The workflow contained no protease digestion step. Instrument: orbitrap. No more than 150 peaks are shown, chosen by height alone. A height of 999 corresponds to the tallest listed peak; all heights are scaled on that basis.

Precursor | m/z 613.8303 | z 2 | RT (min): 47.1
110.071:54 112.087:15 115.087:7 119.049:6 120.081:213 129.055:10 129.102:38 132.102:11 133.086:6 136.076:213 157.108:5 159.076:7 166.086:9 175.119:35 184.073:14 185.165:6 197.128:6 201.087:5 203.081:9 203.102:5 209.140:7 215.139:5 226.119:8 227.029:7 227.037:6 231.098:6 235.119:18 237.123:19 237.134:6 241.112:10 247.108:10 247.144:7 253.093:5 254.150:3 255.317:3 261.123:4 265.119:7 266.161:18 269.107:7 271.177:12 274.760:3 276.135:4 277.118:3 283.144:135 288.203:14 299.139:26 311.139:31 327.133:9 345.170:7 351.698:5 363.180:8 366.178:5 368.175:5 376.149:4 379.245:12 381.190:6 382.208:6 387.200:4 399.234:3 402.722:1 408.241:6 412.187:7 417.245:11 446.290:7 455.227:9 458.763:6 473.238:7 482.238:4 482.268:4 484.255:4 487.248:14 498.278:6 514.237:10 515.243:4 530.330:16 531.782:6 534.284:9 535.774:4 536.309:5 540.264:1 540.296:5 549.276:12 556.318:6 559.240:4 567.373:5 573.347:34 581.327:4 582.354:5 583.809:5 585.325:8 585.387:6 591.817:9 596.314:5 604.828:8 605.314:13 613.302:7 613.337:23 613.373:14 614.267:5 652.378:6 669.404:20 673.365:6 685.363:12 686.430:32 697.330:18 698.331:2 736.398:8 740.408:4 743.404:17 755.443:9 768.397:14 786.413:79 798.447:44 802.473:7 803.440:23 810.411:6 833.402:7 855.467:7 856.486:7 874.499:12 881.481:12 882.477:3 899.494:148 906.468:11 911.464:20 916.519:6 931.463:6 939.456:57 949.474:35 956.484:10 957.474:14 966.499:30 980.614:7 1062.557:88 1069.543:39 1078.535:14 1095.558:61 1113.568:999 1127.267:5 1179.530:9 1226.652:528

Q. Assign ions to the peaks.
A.
m/z 1226.652: precursor
m/z 120.081: immonium F
m/z 136.076: immonium Y
m/z 899.494: y7-17
m/z 283.144: a2
m/z 1062.557: y8-17
m/z 1095.558: b8
m/z 939.456: b7
m/z 798.447: y6-17
m/z 686.430: y5
m/z 311.139: b2
m/z 911.464: a7
m/z 669.404: y5-17
m/z 697.330: b5
m/z 530.330: y4
m/z 112.087: immonium R-17
m/z 1078.535: b8-17
m/z 288.203: y2
m/z 605.314: precursor-17^2
m/z 271.177: y2-17
m/z 132.102: y1
m/z 417.245: y3
m/z 604.828: precursor-18^2
m/z 412.187: b3
m/z 531.782: y8-17^2
m/z 408.241: y6^2
m/z 810.411: b6
m/z 458.763: y7^2
m/z 916.519: y7
m/z 540.296: y8^2
m/z 387.200: int TER
m/z 399.234: y3-18
m/z 698.331: b5+i

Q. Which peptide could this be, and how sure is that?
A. FYTERLERL (very strong, 99%)

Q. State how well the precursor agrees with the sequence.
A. We calculate m/z 613.8300, so the error is +0.4 ppm.